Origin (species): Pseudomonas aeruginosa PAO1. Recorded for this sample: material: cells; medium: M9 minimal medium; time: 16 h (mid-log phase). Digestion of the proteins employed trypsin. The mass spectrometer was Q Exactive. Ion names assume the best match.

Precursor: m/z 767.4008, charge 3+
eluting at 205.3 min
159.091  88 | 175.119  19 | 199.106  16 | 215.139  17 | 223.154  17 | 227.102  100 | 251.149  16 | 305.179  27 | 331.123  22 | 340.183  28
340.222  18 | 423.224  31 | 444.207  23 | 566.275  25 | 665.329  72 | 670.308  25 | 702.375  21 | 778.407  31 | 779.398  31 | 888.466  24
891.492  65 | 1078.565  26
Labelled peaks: [(305.18, "y(3)"), (665.33, "y(6)"), (778.41, "y(7)"), (891.49, "y(8)"), (331.12, "b(3)"), (444.21, "b(4)"), (670.31, "b(6)"), (199.11, "internal PE-CO"), (215.14, "internal LT"), (227.10, "internal PE"), (340.18, "internal IPE"), (566.28, "internal PEIPE"), (159.09, "immonium W")]
Leading candidate: QSDIPEIPELTWLLTC(+57.02)VSAK (0.90)
Modifications: carbamidomethylation on C16
Molecular formula: C103H166N24O33S
Calculated mass: 2299.1770 Da
Backbone bonds with an ion: 7 of 19
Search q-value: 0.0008
Protein: Tryptophan--tRNA ligase (trpS, Q9HVX6)
Position in protein: 83-102
Species: Pseudomonas aeruginosa
Measured neutral mass: 2299.181 Da